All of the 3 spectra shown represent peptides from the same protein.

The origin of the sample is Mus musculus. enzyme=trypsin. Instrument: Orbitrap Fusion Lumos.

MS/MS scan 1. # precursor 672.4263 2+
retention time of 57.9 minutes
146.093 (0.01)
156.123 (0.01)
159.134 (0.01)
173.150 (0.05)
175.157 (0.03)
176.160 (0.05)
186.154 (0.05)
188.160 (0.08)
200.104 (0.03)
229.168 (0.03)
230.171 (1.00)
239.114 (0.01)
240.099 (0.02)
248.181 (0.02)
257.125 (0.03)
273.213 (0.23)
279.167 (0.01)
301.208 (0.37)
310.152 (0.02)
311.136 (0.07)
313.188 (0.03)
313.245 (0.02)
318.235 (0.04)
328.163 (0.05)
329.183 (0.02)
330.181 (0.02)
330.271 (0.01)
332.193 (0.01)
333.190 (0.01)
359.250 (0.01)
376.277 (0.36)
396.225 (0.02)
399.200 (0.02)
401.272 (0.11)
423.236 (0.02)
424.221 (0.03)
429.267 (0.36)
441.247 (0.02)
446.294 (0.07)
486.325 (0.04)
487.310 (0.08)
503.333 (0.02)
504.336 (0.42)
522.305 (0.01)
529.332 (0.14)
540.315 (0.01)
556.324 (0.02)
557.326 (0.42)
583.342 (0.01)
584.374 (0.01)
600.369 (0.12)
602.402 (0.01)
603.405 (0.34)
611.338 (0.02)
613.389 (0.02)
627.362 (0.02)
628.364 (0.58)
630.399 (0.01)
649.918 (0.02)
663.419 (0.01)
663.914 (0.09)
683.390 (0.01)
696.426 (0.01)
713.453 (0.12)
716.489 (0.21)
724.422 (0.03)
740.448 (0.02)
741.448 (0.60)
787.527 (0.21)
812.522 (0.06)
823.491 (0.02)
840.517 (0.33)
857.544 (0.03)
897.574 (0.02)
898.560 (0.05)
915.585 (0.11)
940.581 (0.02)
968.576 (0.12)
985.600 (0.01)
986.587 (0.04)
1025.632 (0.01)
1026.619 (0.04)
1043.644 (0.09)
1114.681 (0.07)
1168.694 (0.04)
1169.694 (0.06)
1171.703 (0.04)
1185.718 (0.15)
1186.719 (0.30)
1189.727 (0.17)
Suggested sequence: [TMT6plex]-AQQALVQK[TMT6plex]
Confidence: 99%
Explained peaks: 230.171: whole tag; 741.448: b5; 628.364: b4; 557.326: b3; 504.336: y2; 301.208: b1; 376.277: y1; 429.267: b2; 603.405: y3; 840.517: b6; 273.213: a1; 716.489: y4; 787.527: y5; 529.332: a3; 713.453: a5; 600.369: a4; 968.576: b7; 401.272: a2; 915.585: y6; 663.914: precursor-NH3^2; 1043.644: y7; 487.310: y2-NH3; 812.522: a6; 898.560: y6-NH3; 328.163: internal QQA; 1026.619: y7-NH3; 486.325: y2-H2O; 257.125: internal QQ; 313.188: internal QAL; 724.422: b5-NH3; 200.104: internal QA; 441.247: internal QQAL; 611.338: b4-NH3; 823.491: b6-NH3; 940.581: a7; 663.419: precursor-H2O^2; 359.250: y1-NH3

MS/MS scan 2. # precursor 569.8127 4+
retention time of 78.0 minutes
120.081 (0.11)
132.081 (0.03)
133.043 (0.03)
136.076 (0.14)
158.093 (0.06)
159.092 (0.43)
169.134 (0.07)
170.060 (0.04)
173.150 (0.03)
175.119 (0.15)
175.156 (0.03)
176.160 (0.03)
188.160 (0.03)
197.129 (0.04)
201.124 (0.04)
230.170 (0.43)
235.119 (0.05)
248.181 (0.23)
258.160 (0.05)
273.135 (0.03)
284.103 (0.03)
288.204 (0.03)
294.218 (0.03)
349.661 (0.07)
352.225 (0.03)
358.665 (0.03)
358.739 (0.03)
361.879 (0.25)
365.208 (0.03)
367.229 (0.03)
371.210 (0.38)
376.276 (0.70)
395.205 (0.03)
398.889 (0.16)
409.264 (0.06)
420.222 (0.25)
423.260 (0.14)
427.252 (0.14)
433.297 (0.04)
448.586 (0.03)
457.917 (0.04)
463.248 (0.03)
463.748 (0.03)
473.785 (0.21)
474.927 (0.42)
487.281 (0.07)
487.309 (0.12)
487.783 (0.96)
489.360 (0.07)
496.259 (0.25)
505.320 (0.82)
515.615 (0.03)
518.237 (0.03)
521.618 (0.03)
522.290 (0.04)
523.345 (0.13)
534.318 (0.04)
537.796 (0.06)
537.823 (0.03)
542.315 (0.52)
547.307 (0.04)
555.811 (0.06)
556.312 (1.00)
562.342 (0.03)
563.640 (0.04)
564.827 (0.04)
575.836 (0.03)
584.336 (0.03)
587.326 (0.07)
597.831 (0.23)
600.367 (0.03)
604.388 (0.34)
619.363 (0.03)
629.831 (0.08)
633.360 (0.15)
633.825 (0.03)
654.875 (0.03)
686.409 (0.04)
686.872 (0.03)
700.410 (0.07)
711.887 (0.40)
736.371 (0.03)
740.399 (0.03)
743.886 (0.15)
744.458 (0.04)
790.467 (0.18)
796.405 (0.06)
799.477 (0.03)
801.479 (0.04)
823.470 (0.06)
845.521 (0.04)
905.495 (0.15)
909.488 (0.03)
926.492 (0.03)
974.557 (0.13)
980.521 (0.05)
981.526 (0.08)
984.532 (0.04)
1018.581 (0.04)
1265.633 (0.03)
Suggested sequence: [TMT6plex]-K[TMT6plex]EEEHM[Oxidation]IDWVEK[TMT6plex]
Confidence: 99%
Explained peaks: 556.312: b5^2; 487.783: b4^2; 505.320: y2; 376.276: y1; 159.092: W immonium; 230.170: whole tag; 371.210: b5^3; 604.388: y3; 496.259: b8^3; 420.222: b6^3; 790.467: y4; 743.886: b8^2; 905.495: y5; 423.260: b3^2; 974.557: b4; 487.309: y2-H2O; 629.831: b6^2; 457.917: b7^3; 547.307: b5-H2O^2; 1018.581: y6; 845.521: b3; 358.739: b2^2; 294.218: b1^2

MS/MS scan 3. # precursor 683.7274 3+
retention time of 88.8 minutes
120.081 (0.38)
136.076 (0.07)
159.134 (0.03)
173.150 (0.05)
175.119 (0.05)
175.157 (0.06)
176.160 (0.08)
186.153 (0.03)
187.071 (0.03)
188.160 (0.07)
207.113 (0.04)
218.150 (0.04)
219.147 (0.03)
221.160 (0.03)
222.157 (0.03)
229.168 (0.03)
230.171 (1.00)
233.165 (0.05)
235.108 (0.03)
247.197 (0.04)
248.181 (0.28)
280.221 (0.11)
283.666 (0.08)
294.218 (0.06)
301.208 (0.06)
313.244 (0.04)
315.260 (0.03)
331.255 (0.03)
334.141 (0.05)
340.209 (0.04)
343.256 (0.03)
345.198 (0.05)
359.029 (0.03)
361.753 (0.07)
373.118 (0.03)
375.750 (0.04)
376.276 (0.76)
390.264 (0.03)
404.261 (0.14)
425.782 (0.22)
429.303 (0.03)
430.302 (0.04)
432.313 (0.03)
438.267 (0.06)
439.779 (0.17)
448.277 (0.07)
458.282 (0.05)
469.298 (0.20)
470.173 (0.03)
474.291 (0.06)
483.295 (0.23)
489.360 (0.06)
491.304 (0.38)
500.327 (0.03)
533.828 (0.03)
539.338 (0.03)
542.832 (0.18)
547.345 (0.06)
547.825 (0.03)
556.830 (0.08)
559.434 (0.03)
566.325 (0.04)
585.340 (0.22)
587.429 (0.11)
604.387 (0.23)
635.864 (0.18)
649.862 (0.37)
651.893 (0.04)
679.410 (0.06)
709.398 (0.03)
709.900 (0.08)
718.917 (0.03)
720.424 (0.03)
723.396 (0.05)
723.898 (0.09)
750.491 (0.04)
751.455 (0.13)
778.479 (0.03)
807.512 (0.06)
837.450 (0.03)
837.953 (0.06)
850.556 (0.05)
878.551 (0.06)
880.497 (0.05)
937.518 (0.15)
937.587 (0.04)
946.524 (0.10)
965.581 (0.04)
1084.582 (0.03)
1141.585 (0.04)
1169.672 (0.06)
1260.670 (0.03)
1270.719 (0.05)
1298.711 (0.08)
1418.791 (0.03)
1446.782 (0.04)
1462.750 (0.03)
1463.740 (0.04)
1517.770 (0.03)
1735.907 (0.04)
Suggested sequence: [TMT6plex]-K[TMT6plex]YGASFGEFIDK[TMT6plex]
Confidence: 99%
Explained peaks: 230.171: whole tag; 376.276: y1; 491.304: y2; 120.081: F immonium; 649.862: b8^2; 483.295: b5^2; 604.387: y3; 585.340: b7^2; 439.779: b4^2; 937.518: y6; 404.261: b3^2; 751.455: y4; 587.429: b1; 723.898: b9^2 13C; 1298.711: b8; 556.830: b6^2; 136.076: Y immonium; 807.512: b3; 837.953: b11^2 13C; 474.291: b5-H2O^2; 878.551: b4; 294.218: b1^2; 1169.672: b7; 334.141: internal FGE; 723.396: b9^2; 880.497: y5; 1270.719: a8; 850.556: a4; 965.581: b5; 937.587: a5; 375.750: b2^2; 207.113: internal SF-CO; 750.491: b2; 837.450: b11^2; 1084.582: y7; 559.434: a1; 187.071: internal GE; 235.108: internal SF; 547.825: b6-H2O^2; 1462.750: y11

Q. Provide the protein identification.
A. ATP synthase peripheral stalk subunit b, mitochondrial (Atp5pb, Q9CQQ7).

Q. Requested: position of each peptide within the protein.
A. KYGASFGEFIDK (115-126), AQQALVQK (155-162), KEEEHMIDWVEK (210-221).

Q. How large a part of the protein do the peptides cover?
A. 12% of the protein: 32 of 256 residues.